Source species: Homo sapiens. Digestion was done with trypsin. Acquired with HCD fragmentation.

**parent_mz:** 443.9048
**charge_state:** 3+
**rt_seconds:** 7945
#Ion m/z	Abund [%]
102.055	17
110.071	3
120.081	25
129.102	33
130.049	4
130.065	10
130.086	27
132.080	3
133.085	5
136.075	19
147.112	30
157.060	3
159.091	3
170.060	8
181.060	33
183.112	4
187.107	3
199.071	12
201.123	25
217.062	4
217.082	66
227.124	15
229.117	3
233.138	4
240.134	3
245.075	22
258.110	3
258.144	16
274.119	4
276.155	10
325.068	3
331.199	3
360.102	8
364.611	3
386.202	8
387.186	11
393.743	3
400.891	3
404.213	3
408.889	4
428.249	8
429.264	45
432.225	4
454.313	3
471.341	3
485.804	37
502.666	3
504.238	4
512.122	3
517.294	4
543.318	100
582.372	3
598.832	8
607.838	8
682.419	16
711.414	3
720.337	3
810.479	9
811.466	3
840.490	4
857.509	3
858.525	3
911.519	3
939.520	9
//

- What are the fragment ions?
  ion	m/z
y1	147.11
y2	276.16
y3	404.21
y4	517.29
y6(2+)	393.74
y7	857.51
y7(2+)	429.26
y8(2+)	485.80
y9(2+)	543.32
y10(2+)	607.84
b2	245.08
b3	360.10
y1-H2O	129.10
y1-NH3	130.09
y2-H2O	258.14
y3-H2O	386.20
y3-NH3	387.19
y7-NH3	840.49
y10-H2O(2+)	598.83
a2	217.08
internal-DI-CO	201.12
internal-DI	229.12
internal-QE	258.11
internal-IARL	454.31
Imm-E	102.06

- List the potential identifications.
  {"DEDIARLLQEK": "99%"}

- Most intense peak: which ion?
  m/z 543.318: y9(2+), the last 9 residues (DIARLLQEK), charge 2+.

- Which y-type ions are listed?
  y1, y2, y3, y4, y6, y7, y8, y9 and y10.

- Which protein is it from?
  Coiled-coil domain-containing protein 50 (CCDC50, Q8IVM0), residues 109 to 119.

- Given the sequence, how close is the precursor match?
  The expected m/z is 443.9051, making the error -0.8 ppm.